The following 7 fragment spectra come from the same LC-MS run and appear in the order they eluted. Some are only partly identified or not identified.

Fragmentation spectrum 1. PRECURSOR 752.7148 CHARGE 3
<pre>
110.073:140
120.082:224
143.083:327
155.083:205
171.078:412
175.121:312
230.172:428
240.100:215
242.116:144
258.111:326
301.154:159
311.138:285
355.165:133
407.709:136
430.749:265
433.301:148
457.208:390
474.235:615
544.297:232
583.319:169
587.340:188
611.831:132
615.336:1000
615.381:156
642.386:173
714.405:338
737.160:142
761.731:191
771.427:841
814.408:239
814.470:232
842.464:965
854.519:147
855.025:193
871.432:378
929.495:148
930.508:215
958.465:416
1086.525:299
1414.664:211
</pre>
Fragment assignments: 143.08 is internal P[+15.9949]G-CO; 171.08 is internal P[+15.9949]G; 175.12 is y1; 230.17 is whole tag; 240.10 is internal EAG-H2O; 242.12 is internal GAP[+15.9949]; 258.11 is internal EAG; 407.71 is y8++; 457.21 is y4-NH3; 474.24 is y4; 544.30 is b4; 587.34 is a5; 615.34 is b5; 714.41 is b6; 771.43 is b7; 814.41 is y8; 814.47 is a8; 842.46 is b8; 871.43 is y9; 958.47 is y10; 1086.53 is y12; 1414.66 is y16
Suggested sequence: [+229.1629]-GEAGAVGAP[+15.9949]GSAGASGP[+15.9949]GGLP[+15.9949]GER
ID confidence: very weak, 35%
Next best: none
Neutral mass: 2255.123 Da

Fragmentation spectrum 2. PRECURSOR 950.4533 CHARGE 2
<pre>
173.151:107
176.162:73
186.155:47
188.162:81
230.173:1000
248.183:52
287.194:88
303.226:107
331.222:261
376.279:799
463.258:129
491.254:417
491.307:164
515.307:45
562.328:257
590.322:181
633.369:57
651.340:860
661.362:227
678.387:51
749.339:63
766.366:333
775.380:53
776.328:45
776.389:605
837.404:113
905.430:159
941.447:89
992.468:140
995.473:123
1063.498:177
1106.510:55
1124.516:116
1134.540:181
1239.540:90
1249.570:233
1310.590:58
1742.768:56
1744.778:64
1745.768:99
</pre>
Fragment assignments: 230.17 is whole tag; 303.23 is a1; 331.22 is b1; 376.28 is y1; 463.26 is a2; 491.25 is b2; 491.31 is y2; 562.33 is a3; 590.32 is b3; 633.37 is a4; 651.34 is y3; 661.36 is b4; 749.34 is y4-NH3; 766.37 is y4; 776.39 is b5; 837.40 is y5; 905.43 is b6; 941.45 is p-H2O++; 992.47 is b7; 995.47 is y7; 1063.50 is b8; 1106.51 is y8-H2O; 1124.52 is y8; 1134.54 is b9; 1239.54 is y9; 1249.57 is b10; 1310.59 is y10
Suggested sequence: [+229.1629]-TC[+57.0215]VADESAAN[+0.9840]C[+57.0215]DK[+229.1629]
ID confidence: very strong, 99%
Next best: none
Molecular formula: C70[13C]8H128N18[15N]2O30S2
Calculated monoisotopic mass: 1898.8756 Da
Bond coverage: 12 of 12
Protein match: Albumin (Alb, P07724)
Position in protein: 76-88
Neutral mass: 1898.892 Da

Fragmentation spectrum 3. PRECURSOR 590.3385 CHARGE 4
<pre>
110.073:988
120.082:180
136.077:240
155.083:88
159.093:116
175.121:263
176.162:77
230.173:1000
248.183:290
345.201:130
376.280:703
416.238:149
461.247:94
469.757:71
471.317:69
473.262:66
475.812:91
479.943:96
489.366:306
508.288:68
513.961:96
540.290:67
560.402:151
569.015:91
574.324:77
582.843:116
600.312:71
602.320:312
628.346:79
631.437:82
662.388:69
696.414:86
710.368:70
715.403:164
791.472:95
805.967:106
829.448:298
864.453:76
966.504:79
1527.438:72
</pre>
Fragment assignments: 110.07 is Imm-H; 159.09 is Imm-W; 230.17 is whole tag; 345.20 is b1; 376.28 is y1; 416.24 is b2; 479.94 is b8+++; 489.37 is y2; 560.40 is y3; 574.32 is a3; 602.32 is b3; 631.44 is y4; 662.39 is b7++; 696.41 is y8++; 715.40 is b4; 791.47 is y5; 829.45 is b5; 966.50 is b6
Suggested sequence: [+229.1629]-DAWLNHK[+229.1629]NEC[+57.0215]AAIK[+229.1629] selected as M+1
ID confidence: very strong, 99%
Next best: none
Molecular formula: C96[13C]12H172N25[15N]3O28S
Calculated monoisotopic mass: 2356.2930 Da
Bond coverage: 13 of 13
Protein match: Histone-lysine N-methyltransferase Smyd1 (Smyd1, P97443)
Position in protein: 81-94
Neutral mass: 2357.325 Da (M+1 peak)

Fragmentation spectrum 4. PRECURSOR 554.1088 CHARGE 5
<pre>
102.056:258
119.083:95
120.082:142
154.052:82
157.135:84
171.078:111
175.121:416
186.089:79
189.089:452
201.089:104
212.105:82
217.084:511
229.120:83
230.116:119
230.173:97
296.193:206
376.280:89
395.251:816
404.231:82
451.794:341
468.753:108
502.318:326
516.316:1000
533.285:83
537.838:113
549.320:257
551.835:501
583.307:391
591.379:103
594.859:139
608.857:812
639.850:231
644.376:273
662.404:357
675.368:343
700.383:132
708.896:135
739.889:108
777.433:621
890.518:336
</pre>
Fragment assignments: 102.06 is Imm-E; 120.08 is Imm-F; 175.12 is y1; 186.09 is internal AN; 189.09 is internal TD-CO; 201.09 is internal EA; 212.11 is internal TQ-H2O; 217.08 is internal TD; 229.12 is internal DL; 230.12 is internal TQ; 230.17 is whole tag; 296.19 is y4++; 395.25 is b3++; 404.23 is y6++; 451.79 is b4++; 468.75 is y7++; 516.32 is b5++; 551.84 is b6++; 583.31 is y9++; 591.38 is y4; 608.86 is b7++; 639.85 is y10++; 644.38 is b8++; 675.37 is y11++; 700.38 is b9-NH3++; 708.90 is b9++; 739.89 is y12++
Suggested sequence: [+229.1629]-K[+229.1629]SDLEANAEALTQETDFLRR selected as M+1
ID confidence: very strong, 99%
Next best: none
Molecular formula: C113[13C]8H199N31[15N]2O40
Calculated monoisotopic mass: 2764.4761 Da
Bond coverage: 13 of 19
Neutral mass: 2765.508 Da (M+1 peak)

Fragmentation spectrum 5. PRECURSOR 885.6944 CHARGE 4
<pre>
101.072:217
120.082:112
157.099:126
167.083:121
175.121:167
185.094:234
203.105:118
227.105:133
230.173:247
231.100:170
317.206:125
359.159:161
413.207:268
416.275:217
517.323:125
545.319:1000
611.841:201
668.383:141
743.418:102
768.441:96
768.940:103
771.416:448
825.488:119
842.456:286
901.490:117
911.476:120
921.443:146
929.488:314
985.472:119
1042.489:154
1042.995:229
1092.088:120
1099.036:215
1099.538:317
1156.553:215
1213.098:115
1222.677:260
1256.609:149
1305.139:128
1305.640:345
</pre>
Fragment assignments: 101.07 is Imm-Q; 120.08 is Imm-F; 157.10 is internal SP-CO; 167.08 is internal SP-H2O; 175.12 is y1; 185.09 is internal SP; 227.11 is internal EP; 230.17 is whole tag; 317.21 is b1; 413.21 is internal PSLD; 416.28 is b2; 517.32 is a3; 545.32 is b3; 743.42 is a5; 771.42 is b5; 842.46 is b6; 901.49 is a7; 911.48 is b7-H2O; 921.44 is y15++; 929.49 is b7; 985.47 is y16++; 1042.49 is y17++; 1043.00 is y17++ M+1; 1099.04 is y18++; 1099.54 is y18++ M+1; 1156.55 is y19++; 1213.10 is y20++; 1256.61 is y21++; 1305.14 is y22++; 1305.64 is y22++ M+1
Suggested sequence: [+229.1629]-SVEPEASPSLDLNQAC[+57.0215]SVRDEEFQFQGLR selected as M+2
ID confidence: very strong, 99%
Next best: none
Molecular formula: C148[13C]4H238N41[15N]O53S
Calculated monoisotopic mass: 3536.7045 Da
Bond coverage: 14 of 28
Protein match: Isoform 5 of Dystonin (Dst, Q91ZU6-5)
Position in protein: 2054-2082
Neutral mass: 3538.748 Da (M+2 peak)

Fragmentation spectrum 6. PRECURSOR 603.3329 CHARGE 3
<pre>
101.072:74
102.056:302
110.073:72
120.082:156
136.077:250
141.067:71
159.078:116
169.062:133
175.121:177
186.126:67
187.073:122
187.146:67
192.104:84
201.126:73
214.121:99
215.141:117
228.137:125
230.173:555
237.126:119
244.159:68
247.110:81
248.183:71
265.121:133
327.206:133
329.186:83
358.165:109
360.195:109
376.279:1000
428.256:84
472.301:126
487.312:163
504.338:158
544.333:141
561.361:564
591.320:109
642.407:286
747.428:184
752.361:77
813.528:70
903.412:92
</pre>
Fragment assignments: 101.07 is Imm-Q; 102.06 is Imm-E; 136.08 is Imm-Y; 159.08 is internal GE-CO; 169.06 is internal GE-H2O; 186.13 is internal NV-CO; 187.07 is internal GE; 187.15 is internal TL-CO; 214.12 is internal NV; 215.14 is internal TL; 228.14 is internal LN; 230.17 is whole tag; 237.13 is a2; 244.16 is y2-NH3++; 247.11 is b2-H2O; 265.12 is b2; 327.21 is internal LNV; 329.19 is internal TLN; 358.17 is internal LED; 360.20 is b3-H2O; 376.28 is y1; 428.26 is internal TLNV; 487.31 is y2-NH3; 504.34 is y2; 544.33 is y3-NH3; 561.36 is y3; 591.32 is b5; 747.43 is y5
Suggested sequence: YTLNVLEDLGEGQK[+229.1629]
ID confidence: strong, 90%
Next best: none
Molecular formula: C77[13C]4H131N18[15N]O27
Calculated monoisotopic mass: 1806.9566 Da
Bond coverage: 6 of 13
Protein match: Plastin-3 (Pls3, Q99K51)
Position in protein: 505-518
Neutral mass: 1806.977 Da

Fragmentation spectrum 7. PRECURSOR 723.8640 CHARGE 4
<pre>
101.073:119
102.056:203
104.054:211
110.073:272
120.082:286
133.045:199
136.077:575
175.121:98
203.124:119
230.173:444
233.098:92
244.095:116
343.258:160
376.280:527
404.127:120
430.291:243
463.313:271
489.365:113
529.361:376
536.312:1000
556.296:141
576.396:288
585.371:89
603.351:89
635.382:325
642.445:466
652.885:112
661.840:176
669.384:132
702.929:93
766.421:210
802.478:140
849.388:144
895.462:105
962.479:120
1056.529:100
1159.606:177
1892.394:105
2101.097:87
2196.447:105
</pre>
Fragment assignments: 101.07 is Imm-Q; 102.06 is Imm-E; 104.05 is Imm-M; 133.05 is Imm-C(cam); 136.08 is Imm-Y; 230.17 is whole tag; 244.10 is internal QD; 343.26 is b1; 376.28 is y1; 404.13 is internal C[+57.0215]QD; 430.29 is b2; 529.36 is b3; 536.31 is y2; 635.38 is y3; 642.45 is b4; 766.42 is y4; 802.48 is b5; 895.46 is y5; 1159.61 is b8
Suggested sequence: [+229.1629]-LSVLC[+57.0215]QDNYLTQDSEEMVC[+57.0215]K[+229.1629] selected as M+2
ID confidence: very strong, 98%
Next best: none
Molecular formula: C116[13C]8H202N28[15N]2O42S3
Calculated monoisotopic mass: 2889.3964 Da
Bond coverage: 11 of 19
Protein match: Complement factor H (Cfh, P06909)
Position in protein: 832-851
Neutral mass: 2891.427 Da (M+2 peak)

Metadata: Topical application of a cactus (Notocactus ottonis) cell extract, minoxidil (positive control) or vehicle was tested for hair growth in mice. Back skin was sampled at 1, 2 and 3 weeks for TMT-based proteomics. Experimental condition: organism: Mus musculus; material: skin; treatment: vehicle (propylene glycol, ethanol, water); time: 1 week; fraction: 4. The proteins underwent trypsin digestion. The measurements used Q Exactive as the mass spectrometer and HCD for fragmentation.